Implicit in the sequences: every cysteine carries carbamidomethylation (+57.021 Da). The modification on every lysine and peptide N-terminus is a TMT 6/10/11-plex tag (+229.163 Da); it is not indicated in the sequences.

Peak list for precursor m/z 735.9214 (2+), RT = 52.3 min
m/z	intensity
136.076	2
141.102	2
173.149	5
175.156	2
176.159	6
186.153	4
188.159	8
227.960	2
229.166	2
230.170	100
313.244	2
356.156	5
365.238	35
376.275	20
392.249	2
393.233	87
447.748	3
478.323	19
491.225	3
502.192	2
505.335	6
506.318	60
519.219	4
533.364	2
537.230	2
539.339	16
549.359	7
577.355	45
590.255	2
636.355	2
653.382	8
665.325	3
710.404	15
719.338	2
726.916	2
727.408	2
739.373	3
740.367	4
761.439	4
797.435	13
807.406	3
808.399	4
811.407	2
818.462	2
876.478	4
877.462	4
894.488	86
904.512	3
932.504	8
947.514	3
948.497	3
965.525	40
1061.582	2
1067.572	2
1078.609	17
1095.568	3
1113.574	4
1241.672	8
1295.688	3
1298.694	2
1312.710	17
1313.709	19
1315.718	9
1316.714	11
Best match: YIAPSGNYK - very high
PTMs: only the fixed ones
Chemical formula: C63[13C]8H109N13[15N]2O18
Calculated monoisotopic mass: 1469.8284 Da
Share of listed intensity explained: 81%
Source protein: V-type proton ATPase catalytic subunit A isoform 2 (Vha68-2, Q27331)
Species: Drosophila melanogaster
Measured neutral mass: 1469.828 Da
Fragment matches:
136.076	2	imm(Y)
141.102	2	unassigned
173.149	5	unassigned
175.156	2	unassigned
176.159	6	unassigned
186.153	4	unassigned
188.159	8	unassigned
227.960	2	unassigned
229.166	2	unassigned
230.170	100	whole tag
313.244	2	unassigned
356.156	5	internal-PSGN
365.238	35	a1
376.275	20	y1
392.249	2	unassigned
393.233	87	b1
447.748	3	y6++
478.323	19	a2
491.225	3	unassigned
502.192	2	unassigned
505.335	6	unassigned
506.318	60	b2
519.219	4	internal-PSGNY
533.364	2	unassigned
537.230	2	unassigned
539.339	16	y2
549.359	7	a3
577.355	45	b3
590.255	2	unassigned
636.355	2	y3-NH3
653.382	8	y3
665.325	3	unassigned
710.404	15	y4
719.338	2	unassigned
726.916	2	precursor-H2O++
727.408	2	precursor-NH3++
739.373	3	unassigned
740.367	4	unassigned
761.439	4	b5
797.435	13	y5
807.406	3	unassigned
808.399	4	unassigned
811.407	2	unassigned
818.462	2	b6
876.478	4	y6-H2O
877.462	4	y6-NH3
894.488	86	y6
904.512	3	a7
932.504	8	b7
947.514	3	y7-H2O
948.497	3	y7-NH3
965.525	40	y7
1061.582	2	y8-NH3
1067.572	2	a8
1078.609	17	y8
1095.568	3	b8
1113.574	4	unassigned
1241.672	8	unassigned
1295.688	3	unassigned
1298.694	2	unassigned
1312.710	17	unassigned
1313.709	19	unassigned
1315.718	9	unassigned
1316.714	11	unassigned

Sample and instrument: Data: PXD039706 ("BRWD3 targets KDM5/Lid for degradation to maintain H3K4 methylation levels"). The sample was taken from Drosophila melanogaster. Experimental condition: material: embryos; time: 18-24 h after egg laying; extract: anti-HA immunoprecipitation; mixed conditions: BRWD3-HA IP and Oregon-R control IP, 3 replicates each. enzyme=trypsin. The peptide ions were fragmented by HCD; the mass spectrometer was Orbitrap Fusion.